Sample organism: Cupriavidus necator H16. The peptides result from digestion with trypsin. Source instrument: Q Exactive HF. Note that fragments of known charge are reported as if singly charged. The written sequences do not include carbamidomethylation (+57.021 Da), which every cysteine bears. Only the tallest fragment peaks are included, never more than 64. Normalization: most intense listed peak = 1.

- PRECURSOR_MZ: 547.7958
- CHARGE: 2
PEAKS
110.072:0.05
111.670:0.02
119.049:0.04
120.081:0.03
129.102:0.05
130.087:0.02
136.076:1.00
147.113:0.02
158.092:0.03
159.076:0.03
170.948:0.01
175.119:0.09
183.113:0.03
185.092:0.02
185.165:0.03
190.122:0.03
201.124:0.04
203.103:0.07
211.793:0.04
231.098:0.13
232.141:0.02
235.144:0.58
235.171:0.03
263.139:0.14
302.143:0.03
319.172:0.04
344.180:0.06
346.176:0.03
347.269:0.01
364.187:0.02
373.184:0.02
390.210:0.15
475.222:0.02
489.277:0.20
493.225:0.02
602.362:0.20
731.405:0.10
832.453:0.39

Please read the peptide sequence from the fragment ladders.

The 2+ precursor ion, m/z 547.7958, has neutral mass 1093.577 Da.

y-ion series, C-terminus onward, starting at 19.018 (water plus a proton):
y1 175.119: +156.101 = R
y2 232.141: +57.022 = G
y3 319.172: +87.031 = S
y4 390.210: +71.038 = A
y5 489.277: +99.067 = V
y6 602.362: +113.085 = L/I
y7 731.405: +129.043 = E
y8 832.453: +101.048 = T
The whole peptide (MH+) lies 262.13 above the last y ion, matching possibly V + Y (order not shown)

b ions, from the N-terminus, starting at a proton (1.007):
b2 263.139: +262.132 = possibly V + Y (order not shown)
b3 364.187: +101.048 = T
b4 493.225: +129.038 = E

That gives [gap 262.132]TELVASGR; these steps do not settle the rest. Each L may be isoleucine.

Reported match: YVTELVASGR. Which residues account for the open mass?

262.132: YV, 262.132 by calculation
Peptide mass: 1093.577 Da (calculated).

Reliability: high, 99%
Assignments: {"136.076": "imm Y", "158.092": "y1-NH3+", "159.076": "internal AS", "175.119": "y1+", "183.113": "internal VT-H2O", "201.124": "internal VT", "203.103": "internal TE-CO", "231.098": "internal TE", "232.141": "y2+", "235.144": "a2+", "263.139": "b2+", "302.143": "y3-NH3+", "319.172": "y3+", "344.180": "internal TEL", "346.176": "b3-H2O+", "364.187": "b3+", "373.184": "y4-NH3+", "390.210": "y4+", "475.222": "b4-H2O+", "489.277": "y5+", "493.225": "b4+", "602.362": "y6+", "731.405": "y7+", "832.453": "y8+"}